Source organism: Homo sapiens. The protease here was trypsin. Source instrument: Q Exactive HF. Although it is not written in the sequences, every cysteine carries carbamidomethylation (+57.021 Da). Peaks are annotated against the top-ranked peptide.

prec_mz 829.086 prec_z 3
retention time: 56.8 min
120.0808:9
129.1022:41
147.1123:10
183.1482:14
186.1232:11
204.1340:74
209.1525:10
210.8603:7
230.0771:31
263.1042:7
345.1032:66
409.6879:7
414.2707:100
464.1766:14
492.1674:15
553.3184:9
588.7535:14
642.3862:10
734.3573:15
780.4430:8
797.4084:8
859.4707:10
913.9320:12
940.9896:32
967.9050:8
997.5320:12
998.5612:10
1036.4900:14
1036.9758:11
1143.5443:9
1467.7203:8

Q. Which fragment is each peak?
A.
120.0808 → imm. F
129.1022 → y1-H2O
147.1123 → y1
186.1232 → y2-H2O
204.1340 → y2
230.0771 → b2
263.1042 → internal-DF
345.1032 → b3
414.2707 → y4
464.1766 → a4
492.1674 → b4
588.7535 → b9++
642.3862 → y6
859.4707 → y15++
913.9320 → b15-NH3++
940.9896 → y16++
997.5320 → y17++
1036.4900 → b17++

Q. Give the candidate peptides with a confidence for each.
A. DNDFIYHDRVPDLKDLDPIGK, 0.99

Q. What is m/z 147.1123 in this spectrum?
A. Assignment for m/z 147.1123: y1, i.e. the last residue (K), charge 1+.

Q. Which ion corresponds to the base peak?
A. The peak at m/z 414.2707 is y4: the last 4 residues (PIGK), charge 1+.